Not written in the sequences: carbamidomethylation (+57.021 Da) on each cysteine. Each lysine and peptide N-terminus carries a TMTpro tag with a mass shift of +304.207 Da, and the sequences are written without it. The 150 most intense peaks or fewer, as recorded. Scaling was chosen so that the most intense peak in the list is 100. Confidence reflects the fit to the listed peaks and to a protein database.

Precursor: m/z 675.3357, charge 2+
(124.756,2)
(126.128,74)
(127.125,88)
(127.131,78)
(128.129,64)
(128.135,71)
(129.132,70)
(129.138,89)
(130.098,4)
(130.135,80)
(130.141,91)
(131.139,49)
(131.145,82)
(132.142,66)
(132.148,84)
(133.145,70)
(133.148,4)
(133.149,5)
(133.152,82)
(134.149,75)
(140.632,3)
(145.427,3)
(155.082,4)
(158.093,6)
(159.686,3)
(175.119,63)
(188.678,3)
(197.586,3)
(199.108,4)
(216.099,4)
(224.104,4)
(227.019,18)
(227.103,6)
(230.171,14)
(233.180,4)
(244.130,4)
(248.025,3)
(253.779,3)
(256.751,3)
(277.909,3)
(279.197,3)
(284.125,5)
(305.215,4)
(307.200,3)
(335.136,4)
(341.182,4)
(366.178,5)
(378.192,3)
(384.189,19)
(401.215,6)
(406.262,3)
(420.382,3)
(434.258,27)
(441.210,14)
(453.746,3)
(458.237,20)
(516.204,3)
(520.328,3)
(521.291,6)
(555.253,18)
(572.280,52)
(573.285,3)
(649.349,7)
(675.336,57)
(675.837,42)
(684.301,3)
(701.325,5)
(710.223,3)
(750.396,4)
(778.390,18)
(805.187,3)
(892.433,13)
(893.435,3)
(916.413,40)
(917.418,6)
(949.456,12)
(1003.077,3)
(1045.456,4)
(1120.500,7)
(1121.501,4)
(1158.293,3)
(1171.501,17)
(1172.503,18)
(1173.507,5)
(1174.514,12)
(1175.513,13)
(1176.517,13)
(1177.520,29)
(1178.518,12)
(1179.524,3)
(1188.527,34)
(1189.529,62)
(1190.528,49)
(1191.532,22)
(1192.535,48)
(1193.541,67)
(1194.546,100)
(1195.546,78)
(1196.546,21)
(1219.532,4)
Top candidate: ESQENGPER
Confidence in the match: very high
Close rivals: none
Monoisotopic mass: 1348.6544 Da | Matched intensity: 69% | Bond coverage: 7 of 8 | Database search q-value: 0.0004 | Source protein: 17S U2 SnRNP complex component HTATSF1 (Htatsf1, A6KSQ2) | Organism: Rattus norvegicus | Observed mass: 1348.657 Da
Labelled peaks: 175.119 y1+, 401.215 y3+, 458.237 y4+, 572.280 y5+, 701.325 y6+, 916.413 y8+, 434.258 b1+, 521.291 b2+, 649.349 b3+, 778.390 b4+, 892.433 b5+, 949.456 b6+, 158.093 y1-NH3+, 384.189 y3-NH3+, 441.210 y4-NH3+, 555.253 y5-NH3+, 684.301 y6-NH3+, 406.262 a1+, 750.396 a4+, 675.336 p++, 284.125 internal-GPE, 305.215 tag ion, 126.128 reporter ion, 127.125 reporter ion, 127.131 reporter ion, 128.129 reporter ion, 128.135 reporter ion, 129.132 reporter ion, 129.138 reporter ion, 130.135 reporter ion, 130.141 reporter ion, 131.139 reporter ion, 131.145 reporter ion, 132.142 reporter ion, 132.148 reporter ion, 133.145 reporter ion, 133.148 reporter ion, 133.149 reporter ion, 133.152 reporter ion, 134.149 reporter ion, 573.285 y5+ M+1, 675.837 p++ M+1, 893.435 b5+ M+1, 917.418 y8+ M+1

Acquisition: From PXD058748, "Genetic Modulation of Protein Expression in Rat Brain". Sampled organism(s): Rattus norvegicus. Recorded for this sample: material: whole brain. The protease here was trypsin. The measurements used Orbitrap Fusion as the mass spectrometer and HCD for fragmentation.